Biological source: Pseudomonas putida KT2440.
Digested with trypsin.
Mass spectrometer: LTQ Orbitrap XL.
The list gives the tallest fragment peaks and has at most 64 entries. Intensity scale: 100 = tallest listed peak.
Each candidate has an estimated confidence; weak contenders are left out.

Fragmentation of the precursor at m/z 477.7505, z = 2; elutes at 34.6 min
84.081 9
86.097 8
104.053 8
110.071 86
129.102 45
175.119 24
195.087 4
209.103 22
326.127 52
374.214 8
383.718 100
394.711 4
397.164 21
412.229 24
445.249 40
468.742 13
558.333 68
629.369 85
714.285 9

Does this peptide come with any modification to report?
No, nothing to report.

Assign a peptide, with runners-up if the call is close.
MGHALAAGAR
Est. probability: 0.99
Runners-up: none

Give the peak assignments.
86.10 -> L/I immonium, 104.05 -> M immonium, 110.07 -> H immonium, 175.12 -> y1, 195.09 -> int GH, 209.10 -> int HA, 326.13 -> b3, 374.21 -> y4, 383.72 -> y8^2, 397.16 -> b4, 412.23 -> y9^2, 445.25 -> y5, 468.74 -> parent-H2O^2, 558.33 -> y6, 629.37 -> y7

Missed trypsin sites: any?
No missed sites.

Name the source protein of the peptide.
Sugar ABC transporter ATPase (PP_1030, Q88P23), residues 48 to 57.

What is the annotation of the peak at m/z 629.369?
The peak at m/z 629.369 is assigned to y7, which represents the last 7 residues (ALAAGAR), charge 1+.